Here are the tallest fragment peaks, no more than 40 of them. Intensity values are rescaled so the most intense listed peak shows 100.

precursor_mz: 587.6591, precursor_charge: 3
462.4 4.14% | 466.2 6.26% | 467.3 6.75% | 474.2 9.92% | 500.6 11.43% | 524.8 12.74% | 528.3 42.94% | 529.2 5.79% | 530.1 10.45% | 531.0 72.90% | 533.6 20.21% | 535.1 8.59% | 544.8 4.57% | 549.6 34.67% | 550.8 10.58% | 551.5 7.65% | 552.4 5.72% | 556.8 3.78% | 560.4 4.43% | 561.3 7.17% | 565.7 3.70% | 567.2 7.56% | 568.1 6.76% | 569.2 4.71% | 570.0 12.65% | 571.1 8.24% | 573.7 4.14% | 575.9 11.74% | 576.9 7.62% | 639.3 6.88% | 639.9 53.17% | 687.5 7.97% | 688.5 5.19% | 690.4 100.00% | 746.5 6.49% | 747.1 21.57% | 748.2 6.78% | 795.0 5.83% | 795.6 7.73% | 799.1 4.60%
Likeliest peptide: unknown
Measured neutral mass: 1759.955 Da

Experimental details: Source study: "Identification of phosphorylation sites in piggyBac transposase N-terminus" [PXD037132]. The sample derives from Homo sapiens. Experimental condition: material: purified piggyBac transposase (excised gel band); extract: in-gel AspN digest. Instrument used: LTQ Orbitrap Velos. Expect fragment mass errors of up to 0.5 m/z.